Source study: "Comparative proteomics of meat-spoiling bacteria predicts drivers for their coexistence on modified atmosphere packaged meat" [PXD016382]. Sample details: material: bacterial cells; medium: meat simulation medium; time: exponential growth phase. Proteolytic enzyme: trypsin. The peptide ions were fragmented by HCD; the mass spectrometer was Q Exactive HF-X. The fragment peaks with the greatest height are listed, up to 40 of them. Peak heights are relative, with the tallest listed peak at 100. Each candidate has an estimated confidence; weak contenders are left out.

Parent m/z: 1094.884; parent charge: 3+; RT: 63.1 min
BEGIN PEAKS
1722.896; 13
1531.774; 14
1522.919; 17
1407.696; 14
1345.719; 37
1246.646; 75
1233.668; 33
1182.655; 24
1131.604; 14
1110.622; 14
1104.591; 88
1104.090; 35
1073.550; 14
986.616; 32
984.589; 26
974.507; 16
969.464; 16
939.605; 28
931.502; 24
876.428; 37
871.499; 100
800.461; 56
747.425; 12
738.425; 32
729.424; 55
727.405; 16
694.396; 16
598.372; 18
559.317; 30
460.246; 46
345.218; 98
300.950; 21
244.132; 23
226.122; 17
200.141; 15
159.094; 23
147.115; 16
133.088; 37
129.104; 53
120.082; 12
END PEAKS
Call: LKEQVEGFGYNAATNEWVDM[+15.9949]IAAGIVDPTK (confidence 0.99)
Modifications: oxidation on M20 | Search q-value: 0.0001 | Stretches of unproven order: L1-V5, G7-F8, G9-A13, T14-E16, D19-M20, G24-I25, P28-T29
Peak annotations:
BEGIN PEAKS
1722.896; 13 none
1531.774; 14 none
1522.919; 17 none
1407.696; 14 b13
1345.719; 37 y13
1246.646; 75 y12
1233.668; 33 none
1182.655; 24 y12-CH4SO
1131.604; 14 none
1110.622; 14 none
1104.591; 88 none
1104.090; 35 none
1073.550; 14 parent-CH4SO^3
986.616; 32 none
984.589; 26 y10
974.507; 16 none
969.464; 16 b17^2
939.605; 28 none
931.502; 24 b8
876.428; 37 b16^2
871.499; 100 y9
800.461; 56 y8
747.425; 12 none
738.425; 32 none
729.424; 55 y7
727.405; 16 b6
694.396; 16 none
598.372; 18 b5
559.317; 30 y5
460.246; 46 y4
345.218; 98 y3
300.950; 21 none
244.132; 23 internal AAT
226.122; 17 internal AAT-H2O
200.141; 15 none
159.094; 23 immonium W
147.115; 16 y1
133.088; 37 none
129.104; 53 y1-H2O
120.082; 12 immonium F
END PEAKS